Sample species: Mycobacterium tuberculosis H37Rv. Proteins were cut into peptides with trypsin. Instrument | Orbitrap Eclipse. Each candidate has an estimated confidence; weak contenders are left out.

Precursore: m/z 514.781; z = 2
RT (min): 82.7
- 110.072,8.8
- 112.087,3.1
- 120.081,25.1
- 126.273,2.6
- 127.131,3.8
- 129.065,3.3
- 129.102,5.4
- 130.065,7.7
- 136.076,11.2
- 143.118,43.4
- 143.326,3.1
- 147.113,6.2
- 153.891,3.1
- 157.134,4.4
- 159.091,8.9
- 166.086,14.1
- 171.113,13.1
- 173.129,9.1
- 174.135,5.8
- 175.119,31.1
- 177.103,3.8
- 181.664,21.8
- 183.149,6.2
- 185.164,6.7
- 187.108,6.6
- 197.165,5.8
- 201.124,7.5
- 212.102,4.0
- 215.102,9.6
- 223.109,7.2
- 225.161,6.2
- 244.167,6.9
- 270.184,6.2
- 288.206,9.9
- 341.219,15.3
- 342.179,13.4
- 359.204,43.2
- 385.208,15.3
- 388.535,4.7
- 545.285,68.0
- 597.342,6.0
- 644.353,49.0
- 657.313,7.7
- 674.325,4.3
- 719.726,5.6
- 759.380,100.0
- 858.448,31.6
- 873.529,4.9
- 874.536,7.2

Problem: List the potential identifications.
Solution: GLVDVWPSR, 0.99

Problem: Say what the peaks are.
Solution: y1+ (175.12), y3+ (359.20), y4+ (545.29), y5+ (644.35), y6+ (759.38), y7+ (858.45), b2+ (171.11), b3+ (270.18), b4+ (385.21), y3-NH3+ (342.18), a2+ (143.12), int. VD-CO (187.11), int. VD (215.10), imm R-NH3 (112.09), imm W (159.09)

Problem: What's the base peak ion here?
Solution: Identity of m/z 759.380: y6+ - the last 6 residues (DVWPSR), charge 1+.

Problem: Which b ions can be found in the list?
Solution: b2, b3 and b4.

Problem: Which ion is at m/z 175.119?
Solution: You are looking at y1+ at m/z 175.119, which corresponds to the last residue (R), charge 1+.

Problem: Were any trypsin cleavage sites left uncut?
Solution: Count: 0.